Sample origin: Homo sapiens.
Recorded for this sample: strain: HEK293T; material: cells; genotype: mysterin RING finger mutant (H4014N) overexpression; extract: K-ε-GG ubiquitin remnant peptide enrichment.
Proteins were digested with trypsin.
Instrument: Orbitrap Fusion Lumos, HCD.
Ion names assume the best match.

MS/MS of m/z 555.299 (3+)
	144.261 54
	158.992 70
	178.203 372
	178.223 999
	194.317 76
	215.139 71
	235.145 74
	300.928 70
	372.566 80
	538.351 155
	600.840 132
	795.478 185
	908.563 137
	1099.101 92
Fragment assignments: 538.351 is y4, 600.840 is y10^2, 795.478 is y7, 908.563 is y8
Match: GGSYVYELSAVLIHR, highly likely
Monoisotopic mass: 1662.8730 Da; Cleavages seen: 4 of 14; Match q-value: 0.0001; Neutral mass: 1662.875 Da; Order taken from the database: G1-V5, Y6-E7, S9-V11, L12-R15